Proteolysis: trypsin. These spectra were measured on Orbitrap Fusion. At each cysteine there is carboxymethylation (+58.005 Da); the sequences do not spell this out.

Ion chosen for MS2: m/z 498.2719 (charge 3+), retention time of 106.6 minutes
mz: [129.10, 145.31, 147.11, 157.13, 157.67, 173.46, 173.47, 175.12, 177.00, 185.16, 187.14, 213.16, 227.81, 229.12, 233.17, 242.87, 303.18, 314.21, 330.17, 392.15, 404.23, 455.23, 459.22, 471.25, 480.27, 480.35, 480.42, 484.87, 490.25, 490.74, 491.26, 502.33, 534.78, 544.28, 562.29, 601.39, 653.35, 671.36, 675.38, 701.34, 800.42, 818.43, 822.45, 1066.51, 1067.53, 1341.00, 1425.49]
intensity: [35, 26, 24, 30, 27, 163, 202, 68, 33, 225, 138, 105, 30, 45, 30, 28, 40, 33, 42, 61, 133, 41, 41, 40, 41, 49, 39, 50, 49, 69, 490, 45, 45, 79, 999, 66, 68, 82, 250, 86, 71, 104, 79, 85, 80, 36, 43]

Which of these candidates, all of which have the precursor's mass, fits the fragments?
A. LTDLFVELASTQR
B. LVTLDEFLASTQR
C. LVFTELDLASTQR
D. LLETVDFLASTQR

The answer is LVTLDEFLASTQR, option B.

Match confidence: 99%
Explained peaks: y1 = 175.12 | a2 = 185.16 | b2 = 213.16 | int LD = 229.12 | y2 = 303.18 | b3 = 314.21 | int TLD = 330.17 | int DEF = 392.15 | y3 = 404.23 | y4 = 491.26 | y5-H2O = 544.28 | y5 = 562.29 | b6-H2O = 653.35 | b6 = 671.36 | y6 = 675.38 | b7-H2O = 800.42 | b7 = 818.43 | y7 = 822.45 | y9 = 1066.51